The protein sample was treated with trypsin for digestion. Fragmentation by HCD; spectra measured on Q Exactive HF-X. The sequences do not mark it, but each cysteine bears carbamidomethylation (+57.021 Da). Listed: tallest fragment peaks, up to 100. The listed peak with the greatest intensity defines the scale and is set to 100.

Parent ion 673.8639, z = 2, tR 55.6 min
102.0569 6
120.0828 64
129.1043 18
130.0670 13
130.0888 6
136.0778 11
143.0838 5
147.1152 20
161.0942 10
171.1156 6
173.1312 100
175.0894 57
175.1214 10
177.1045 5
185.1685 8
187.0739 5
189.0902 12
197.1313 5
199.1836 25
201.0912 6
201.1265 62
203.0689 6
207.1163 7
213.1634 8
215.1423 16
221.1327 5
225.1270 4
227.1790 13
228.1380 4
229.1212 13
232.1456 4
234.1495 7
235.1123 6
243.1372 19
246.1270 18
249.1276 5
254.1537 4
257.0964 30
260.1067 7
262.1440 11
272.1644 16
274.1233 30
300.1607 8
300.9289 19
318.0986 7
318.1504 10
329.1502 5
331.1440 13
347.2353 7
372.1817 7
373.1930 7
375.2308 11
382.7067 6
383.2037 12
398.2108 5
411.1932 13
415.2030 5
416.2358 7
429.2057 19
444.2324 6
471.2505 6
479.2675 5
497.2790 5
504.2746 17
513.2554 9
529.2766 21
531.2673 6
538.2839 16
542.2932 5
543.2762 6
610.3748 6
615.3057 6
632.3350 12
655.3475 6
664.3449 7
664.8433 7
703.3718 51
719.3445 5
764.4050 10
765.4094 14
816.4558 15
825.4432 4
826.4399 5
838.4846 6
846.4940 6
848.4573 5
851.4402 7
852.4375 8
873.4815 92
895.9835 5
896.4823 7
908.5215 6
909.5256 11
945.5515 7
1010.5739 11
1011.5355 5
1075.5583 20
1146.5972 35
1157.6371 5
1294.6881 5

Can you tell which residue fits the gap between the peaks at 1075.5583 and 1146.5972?
Gap of 71.0389 observed, consistent with residue mass 71.0371 for alanine (A).

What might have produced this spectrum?
SIAW(+15.99)GIAQELDK
Confidence: good, 90%

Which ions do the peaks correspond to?
102.0569 is imm E; 129.1043 is y1-H2O; 130.0888 is y1-NH3; 147.1152 is y1; 173.1312 is a2; 201.1265 is b2; 254.1537 is b3-H2O; 262.1440 is y2; 272.1644 is b3; 329.1502 is int. AQE; 331.1440 is int. AW(+15.99)G; 373.1930 is int. W(+15.99)GI; 375.2308 is y3; 444.2324 is int. IAW(+15.99)G; 504.2746 is y4; 513.2554 is b5-H2O; 529.2766 is y9-H2O++; 531.2673 is b5; 538.2839 is y9++; 615.3057 is y5-NH3; 632.3350 is y5; 703.3718 is y6; 816.4558 is y7; 825.4432 is b8-H2O; 873.4815 is y8; 1075.5583 is y9; 1146.5972 is y10

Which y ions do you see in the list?
y1, y2, y3, y4, y5, y6, y7, y8, y9 and y10.

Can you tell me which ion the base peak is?
The peak at m/z 173.1312 is a2: the first 2 residues (SI), charge 1+, minus CO.

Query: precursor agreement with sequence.
Since the calculated m/z is 673.8512, the error works out to +18.9 ppm.

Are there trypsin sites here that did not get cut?
No missed cleavages.